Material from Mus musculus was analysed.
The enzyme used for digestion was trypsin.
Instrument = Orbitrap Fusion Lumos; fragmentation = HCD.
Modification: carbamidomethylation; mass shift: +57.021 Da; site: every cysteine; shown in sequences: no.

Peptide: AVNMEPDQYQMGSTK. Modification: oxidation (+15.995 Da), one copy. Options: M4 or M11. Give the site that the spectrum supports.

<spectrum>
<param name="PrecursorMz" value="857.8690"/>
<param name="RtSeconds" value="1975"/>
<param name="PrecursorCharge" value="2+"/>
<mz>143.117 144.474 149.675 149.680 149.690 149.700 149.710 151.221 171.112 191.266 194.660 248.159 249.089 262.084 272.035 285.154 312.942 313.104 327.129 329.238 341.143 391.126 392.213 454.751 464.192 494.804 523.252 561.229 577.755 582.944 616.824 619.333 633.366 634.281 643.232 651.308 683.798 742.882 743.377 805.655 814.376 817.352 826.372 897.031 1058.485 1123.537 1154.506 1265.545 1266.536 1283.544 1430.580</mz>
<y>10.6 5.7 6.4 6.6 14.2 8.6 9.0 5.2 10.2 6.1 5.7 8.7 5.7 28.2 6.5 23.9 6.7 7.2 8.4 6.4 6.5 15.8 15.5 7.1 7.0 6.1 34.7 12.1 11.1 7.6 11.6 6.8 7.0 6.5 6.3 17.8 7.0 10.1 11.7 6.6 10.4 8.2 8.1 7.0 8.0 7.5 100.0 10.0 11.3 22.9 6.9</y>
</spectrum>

Fits M4, not M11: y5 at 523.252, y10 at 1154.506 and y11 at 1283.544. The site is M4, and the peptide is written AVNM[Oxidation]EPDQYQMGSTK.

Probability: 0.99
Interpreted peaks:
1154.51 y10
523.25 y5
262.08 int(NM[Oxidation])
285.15 b3
1283.54 y11
651.31 y6
391.13 int(NM[Oxidation]E)
392.21 y4
561.23 b5
1266.54 y11-NH3
577.76 y10^2+
143.12 a2
814.38 y7
171.11 b2
1265.55 y11-H2O
248.16 y2
1430.58 y12
634.28 y6-NH3
341.14 int(PDQ)